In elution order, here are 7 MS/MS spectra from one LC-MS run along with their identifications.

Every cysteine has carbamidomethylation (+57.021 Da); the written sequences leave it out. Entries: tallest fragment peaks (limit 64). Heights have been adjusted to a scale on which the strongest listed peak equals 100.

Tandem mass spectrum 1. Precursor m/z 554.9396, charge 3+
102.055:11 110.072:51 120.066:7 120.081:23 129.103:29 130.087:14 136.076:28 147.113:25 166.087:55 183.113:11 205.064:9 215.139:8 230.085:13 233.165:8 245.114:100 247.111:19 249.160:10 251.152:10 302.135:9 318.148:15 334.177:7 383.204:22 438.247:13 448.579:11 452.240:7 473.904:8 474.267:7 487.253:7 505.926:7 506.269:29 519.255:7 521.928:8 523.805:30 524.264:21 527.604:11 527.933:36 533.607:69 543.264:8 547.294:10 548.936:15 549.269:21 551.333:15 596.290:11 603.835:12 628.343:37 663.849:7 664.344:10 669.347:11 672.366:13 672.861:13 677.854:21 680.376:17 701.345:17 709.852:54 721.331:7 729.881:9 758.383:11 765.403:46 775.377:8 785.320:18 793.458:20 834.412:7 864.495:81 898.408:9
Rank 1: M[Oxidation]GDHLTNLHRLGGPE
ID confidence: firm
Other candidates: none found
Molecular formula: C69H111N23O23S | Mass error: +1.6 ppm | Protein: Ferritin light chain (FTL, P02792) | Protein positions: 145-159
Peak assignments: 245.114 [y2] | 302.135 [y3] | 628.343 [y6] | 765.403 [y7] | 383.204 [y7^2+] | 547.294 [y10^2+] | 603.835 [y11^2+] | 672.366 [y12^2+] | 448.579 [y12^3+] | 729.881 [y13^2+] | 505.926 [y14^3+] | 205.064 [b2] | 785.320 [b7] | 898.408 [b8] | 596.290 [b10^2+] | 709.852 [b13^2+] | 758.383 [b14^2+] | 663.849 [y12-NH3^2+] | 721.331 [b7-CH4SO] | 834.412 [b8-CH4SO] | 701.345 [b13-NH3^2+] | 533.607 [p-CH4SO^3+] | 548.936 [p-H2O^3+] | 549.269 [p-NH3^3+] | 102.055 [Imm-E] | 110.072 [Imm-H]
Further peaks fit a co-eluting peptide: VM[Oxidation]ALELGPHK [z=2] - 147.113 [y1] | 247.111 [b2] | 318.148 [b3] | 438.247 [y4] | 551.333 [y5] | 680.376 [y6] | 793.458 [y7] | 864.495 [y8]

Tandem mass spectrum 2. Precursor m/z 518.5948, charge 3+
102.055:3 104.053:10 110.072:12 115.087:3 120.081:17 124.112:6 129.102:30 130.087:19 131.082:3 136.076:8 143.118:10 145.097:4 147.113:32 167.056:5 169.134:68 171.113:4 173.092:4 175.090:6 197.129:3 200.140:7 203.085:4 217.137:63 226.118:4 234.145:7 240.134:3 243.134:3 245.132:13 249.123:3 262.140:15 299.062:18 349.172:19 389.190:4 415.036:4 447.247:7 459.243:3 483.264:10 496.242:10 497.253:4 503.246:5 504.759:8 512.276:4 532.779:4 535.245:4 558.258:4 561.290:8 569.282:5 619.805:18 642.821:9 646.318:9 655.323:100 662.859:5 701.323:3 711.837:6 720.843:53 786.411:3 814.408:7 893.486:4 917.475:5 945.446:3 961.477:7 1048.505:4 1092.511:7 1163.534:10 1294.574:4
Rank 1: IMATEDRQLFSDK
ID confidence: firm
Other candidates: none found
Molecular formula: C66H108N18O23S | Mass error: +4.5 ppm | Protein: Carbamoyl-phosphate synthase [ammonia], mitochondrial (CPS1, P31327) | Protein positions: 541-553
Peak assignments: 147.113 [y1] | 262.140 [y2] | 349.172 [y3] | 175.090 [y3^2+] | 496.242 [y4] | 893.486 [y7] | 447.247 [y7^2+] | 504.759 [y8^2+] | 569.282 [y9^2+] | 619.805 [y10^2+] | 655.323 [y11^2+] | 720.843 [y12^2+] | 245.132 [b2] | 945.446 [b8] | 129.102 [y1-H2O] | 130.087 [y1-NH3] | 646.318 [y11-H2O^2+] | 711.837 [y12-H2O^2+] | 217.137 [a2] | 145.097 [internal AT-CO] | 173.092 [internal AT] | 203.085 [internal MA] | 102.055 [Imm-E] | 104.053 [Imm-M] | 120.081 [Imm-F]

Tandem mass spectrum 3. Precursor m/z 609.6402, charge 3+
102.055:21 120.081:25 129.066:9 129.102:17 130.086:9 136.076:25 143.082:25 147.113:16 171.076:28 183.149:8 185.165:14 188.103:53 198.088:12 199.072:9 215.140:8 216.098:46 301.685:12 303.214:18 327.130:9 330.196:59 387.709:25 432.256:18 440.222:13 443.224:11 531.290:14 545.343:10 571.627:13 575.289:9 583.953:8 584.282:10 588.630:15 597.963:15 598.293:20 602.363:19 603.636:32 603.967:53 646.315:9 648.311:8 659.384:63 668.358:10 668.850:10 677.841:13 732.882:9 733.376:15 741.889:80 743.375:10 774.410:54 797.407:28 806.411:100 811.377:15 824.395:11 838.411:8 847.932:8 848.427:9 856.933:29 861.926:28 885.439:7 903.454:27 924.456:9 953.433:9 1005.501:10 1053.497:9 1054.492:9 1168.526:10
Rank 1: NTEFRYLEDGGLERK
ID confidence: firm
Other candidates: none found
Molecular formula: C79H123N23O27 | Mass error: +1.6 ppm | Protein: Epoxide hydrolase 1 (EPHX1, P07099) | Protein positions: 334-348
Peak assignments: 147.113 [y1] | 303.214 [y2] | 432.256 [y3] | 545.343 [y4] | 602.363 [y5] | 301.685 [y5^2+] | 659.384 [y6] | 330.196 [y6^2+] | 774.410 [y7] | 387.709 [y7^2+] | 903.454 [y8] | 668.358 [y11^2+] | 741.889 [y12^2+] | 806.411 [y13^2+] | 856.933 [y14^2+] | 571.627 [y14^3+] | 216.098 [b2] | 648.311 [b5] | 811.377 [b6] | 924.456 [b7] | 1053.497 [b8] | 1168.526 [b9] | 129.102 [y1-H2O] | 130.086 [y1-NH3] | 885.439 [y8-H2O] | 443.224 [y8-H2O^2+] | 732.882 [y12-H2O^2+] | 733.376 [y12-NH3^2+] | 797.407 [y13-H2O^2+] | 847.932 [y14-H2O^2+] | 848.427 [y14-NH3^2+] | 198.088 [b2-H2O] | 199.072 [b2-NH3] | 327.130 [b3-H2O] | 188.103 [a2] | 603.636 [p-H2O^3+] | 603.967 [p-NH3^3+] | 102.055 [Imm-E] | 120.081 [Imm-F] | 136.076 [Imm-Y] | 1054.492 [b8 13C]

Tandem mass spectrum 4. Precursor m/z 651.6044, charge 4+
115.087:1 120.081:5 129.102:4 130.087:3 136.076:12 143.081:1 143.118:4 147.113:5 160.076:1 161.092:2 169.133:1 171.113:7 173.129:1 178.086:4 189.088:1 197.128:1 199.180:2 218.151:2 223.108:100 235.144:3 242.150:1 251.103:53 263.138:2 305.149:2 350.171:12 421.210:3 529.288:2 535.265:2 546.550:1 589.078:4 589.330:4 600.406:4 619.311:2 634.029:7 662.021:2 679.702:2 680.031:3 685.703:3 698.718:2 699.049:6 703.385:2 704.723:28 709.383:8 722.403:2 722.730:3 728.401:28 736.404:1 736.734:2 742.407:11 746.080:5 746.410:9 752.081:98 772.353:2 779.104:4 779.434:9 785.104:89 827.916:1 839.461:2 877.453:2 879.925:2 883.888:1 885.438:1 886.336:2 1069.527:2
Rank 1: SYVAAPDSSRTPGLSRSRDGLLVAK
ID confidence: good
Other candidates: none found
Molecular formula: C111H187N35O37 | Mass error: +2.2 ppm | Protein: Beta-ureidopropionase (UPB1, Q9UBR1) | Protein positions: 317-341
Peak assignments: 147.113 [y1] | 218.151 [y2] | 600.406 [y6] | 634.029 [y18^3+] | 704.723 [y20^3+] | 728.401 [y21^3+] | 752.081 [y22^3+] | 785.104 [y23^3+] | 589.078 [y23^4+] | 839.461 [y24^3+] | 251.103 [b2] | 350.171 [b3] | 421.210 [b4] | 129.102 [y1-H2O] | 130.087 [y1-NH3] | 223.108 [a2] | 115.087 [internal AA-CO] | 143.081 [internal AA] | 143.118 [internal VA-CO] | 171.113 [internal VA] | 235.144 [internal YV-CO] | 242.150 [internal VAA] | 263.138 [internal YV] | 136.076 [Imm-Y] | 589.330 [y23^4+ 13C]

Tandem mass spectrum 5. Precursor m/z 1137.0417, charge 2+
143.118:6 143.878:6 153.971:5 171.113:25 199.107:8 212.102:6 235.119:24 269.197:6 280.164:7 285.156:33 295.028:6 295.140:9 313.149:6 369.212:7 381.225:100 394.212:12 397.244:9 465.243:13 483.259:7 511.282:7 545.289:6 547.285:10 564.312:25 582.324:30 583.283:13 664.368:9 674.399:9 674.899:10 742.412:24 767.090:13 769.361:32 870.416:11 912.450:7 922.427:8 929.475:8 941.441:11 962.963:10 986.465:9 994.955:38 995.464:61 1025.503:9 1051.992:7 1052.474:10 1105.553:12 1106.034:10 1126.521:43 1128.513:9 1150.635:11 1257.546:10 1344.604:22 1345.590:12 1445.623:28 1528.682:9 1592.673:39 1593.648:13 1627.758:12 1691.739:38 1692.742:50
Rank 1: AVNPTVVM[Oxidation]TSMGQATWSDPHK
ID confidence: firm
Other candidates: none found
Molecular formula: C97H153N27O32S2 | Mass error: +3.2 ppm | Protein: L-xylulose reductase (DCXR, Q7Z4W1) | Protein positions: 176-196
Peak assignments: 381.225 [y3] | 583.283 [y5] | 769.361 [y6] | 870.416 [y7] | 941.441 [y8] | 1126.521 [y10] | 1257.546 [y11] | 1344.604 [y12] | 1445.623 [y13] | 1592.673 [y14] | 1691.739 [y15] | 994.955 [y18^2+] | 1051.992 [y19^2+] | 171.113 [b2] | 285.156 [b3] | 483.259 [b5] | 582.324 [b6] | 929.475 [b9] | 1052.474 [y9-NH3] | 1528.682 [y14-CH4SO] | 1627.758 [y15-CH4SO] | 962.963 [y18-CH4SO^2+] | 986.465 [y18-NH3^2+] | 465.243 [b5-H2O] | 564.312 [b6-H2O] | 664.368 [b7-NH3] | 912.450 [b9-NH3] | 143.118 [a2] | 1128.513 [p-NH3^2+] | 199.107 [internal PT] | 212.102 [internal NP] | 235.119 [internal PH] | 295.140 [internal NPT-H2O] | 313.149 [internal NPT] | 397.244 [internal PTVV] | 995.464 [y18^2+ 13C] | 1692.742 [y15 13C]

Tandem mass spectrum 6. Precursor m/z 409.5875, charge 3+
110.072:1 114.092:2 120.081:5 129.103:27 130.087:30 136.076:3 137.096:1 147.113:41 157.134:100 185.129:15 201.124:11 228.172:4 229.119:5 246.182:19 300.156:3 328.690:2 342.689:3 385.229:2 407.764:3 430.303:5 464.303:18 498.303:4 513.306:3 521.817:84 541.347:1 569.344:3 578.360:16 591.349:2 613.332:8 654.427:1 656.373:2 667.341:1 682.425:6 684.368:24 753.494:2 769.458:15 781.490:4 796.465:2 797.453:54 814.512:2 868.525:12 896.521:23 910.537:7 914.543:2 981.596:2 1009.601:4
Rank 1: AIDLLRDAIVK
ID confidence: good
Other candidates: none found
Molecular formula: C55H99N15O16 | Mass error: +1.0 ppm | Protein: Gephyrin (GPHN, Q9NQX3) | Protein positions: 165-175
Peak assignments: 147.113 [y1] | 246.182 [y2] | 430.303 [y4] | 814.512 [y7] | 407.764 [y7^2+] | 464.303 [y8^2+] | 521.817 [y9^2+] | 578.360 [y10^2+] | 185.129 [b2] | 300.156 [b3] | 682.425 [b6] | 797.453 [b7] | 129.103 [y1-H2O] | 130.087 [y1-NH3] | 228.172 [y2-H2O] | 513.306 [y9-NH3^2+] | 157.134 [a2] | 654.427 [a6] | 769.458 [a7] | 201.124 [internal ID-CO] | 229.119 [internal ID] | 498.303 [internal DLLR]

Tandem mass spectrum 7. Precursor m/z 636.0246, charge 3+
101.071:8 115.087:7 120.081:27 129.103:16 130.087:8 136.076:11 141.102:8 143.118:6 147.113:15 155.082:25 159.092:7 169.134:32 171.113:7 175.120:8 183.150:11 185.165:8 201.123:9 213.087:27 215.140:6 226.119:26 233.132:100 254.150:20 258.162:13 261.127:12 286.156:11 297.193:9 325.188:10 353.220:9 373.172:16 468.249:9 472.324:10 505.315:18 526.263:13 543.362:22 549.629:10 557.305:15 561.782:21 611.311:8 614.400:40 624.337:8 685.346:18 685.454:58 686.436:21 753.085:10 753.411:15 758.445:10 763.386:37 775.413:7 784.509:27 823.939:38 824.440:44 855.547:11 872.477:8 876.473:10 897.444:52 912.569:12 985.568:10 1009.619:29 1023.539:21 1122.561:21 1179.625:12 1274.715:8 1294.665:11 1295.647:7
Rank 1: SARLEQPDPGAVAAAAILR
ID confidence: firm
Other candidates: none found
Molecular formula: C82H140N26O26 | Mass error: +4.6 ppm | Protein: Triokinase/FMN cyclase (TKFC, Q3LXA3) | Protein positions: 549-567
Peak assignments: 175.120 [y1] | 472.324 [y4] | 543.362 [y5] | 614.400 [y6] | 784.509 [y8] | 855.547 [y9] | 912.569 [y10] | 1009.619 [y11] | 505.315 [y11^2+] | 557.305 [b5] | 897.444 [b8] | 526.263 [b10^2+] | 1122.561 [b11] | 561.782 [b11^2+] | 611.311 [b12^2+] | 226.119 [internal PGA] | 325.188 [internal PGAV] | 468.249 [internal LEQP] | 101.071 [Imm-Q]

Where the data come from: Source organism: Homo sapiens. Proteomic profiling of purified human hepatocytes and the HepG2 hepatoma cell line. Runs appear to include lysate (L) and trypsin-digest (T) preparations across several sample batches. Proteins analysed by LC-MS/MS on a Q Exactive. Experimental condition: method: Q Exactive, LC-MS/MS. Ion dissociation was performed by HCD.